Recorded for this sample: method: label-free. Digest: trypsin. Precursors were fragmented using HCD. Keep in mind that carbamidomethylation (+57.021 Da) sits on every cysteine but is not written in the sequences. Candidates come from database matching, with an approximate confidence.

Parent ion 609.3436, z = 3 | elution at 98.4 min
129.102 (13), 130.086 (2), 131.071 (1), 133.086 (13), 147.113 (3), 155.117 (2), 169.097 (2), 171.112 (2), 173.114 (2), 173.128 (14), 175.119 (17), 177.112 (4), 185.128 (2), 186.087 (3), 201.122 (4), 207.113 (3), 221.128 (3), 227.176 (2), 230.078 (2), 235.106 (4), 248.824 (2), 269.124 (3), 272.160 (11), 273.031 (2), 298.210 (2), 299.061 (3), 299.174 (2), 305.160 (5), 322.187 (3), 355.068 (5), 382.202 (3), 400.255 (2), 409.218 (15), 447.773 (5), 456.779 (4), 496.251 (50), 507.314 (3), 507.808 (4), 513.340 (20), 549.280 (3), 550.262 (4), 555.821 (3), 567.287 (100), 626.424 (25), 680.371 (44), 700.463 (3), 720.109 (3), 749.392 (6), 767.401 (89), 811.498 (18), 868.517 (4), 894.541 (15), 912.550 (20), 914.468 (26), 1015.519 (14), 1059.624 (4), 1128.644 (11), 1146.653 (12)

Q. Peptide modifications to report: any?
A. Negative.

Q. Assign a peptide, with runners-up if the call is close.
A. KSLALLGQTFSLASSFR
P(correct): 0.99
Not ruled out: none close

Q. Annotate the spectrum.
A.
| m/z | ion |
|---|---|
| 567.287 | y5 |
| 767.401 | y7 |
| 496.251 | y4 |
| 680.371 | y6 |
| 914.468 | y8 |
| 626.424 | b6 |
| 912.550 | b9 |
| 513.340 | b5 |
| 811.498 | b8 |
| 175.119 | y1 |
| 894.541 | b9-H2O |
| 409.218 | y3 |
| 1015.519 | y9 |
| 173.128 | SL-CO internal |
| 1146.653 | b11 |
| 272.160 | SLA internal |
| 1128.644 | b11-H2O |
| 447.773 | b9-H2O²⁺ |
| 305.160 | y2-NH3 |
| 201.122 | SL internal |
| 550.262 | y5-NH3 |
| 1059.624 | b10 |
| 456.779 | b9²⁺ |
| 235.106 | FS internal |
| 186.087 | GQ internal |
| 322.187 | y2 |
| 549.280 | y5-H2O |
| 207.113 | FS-CO internal |
| 400.255 | b4 |
| 298.210 | LAL internal |
| 171.112 | LG internal |
| 299.174 | LGQ internal |
| 185.128 | LA internal |
| 227.176 | LL internal |

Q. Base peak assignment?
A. The peak at m/z 567.287 comes from y5, that is, the last 5 residues (ASSFR), charge 1+.

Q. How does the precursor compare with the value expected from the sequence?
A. The theoretical m/z is 609.3439, which gives an error of -0.4 ppm.

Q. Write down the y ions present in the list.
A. y1, y2, y3, y4, y5, y6, y7, y8 and y9.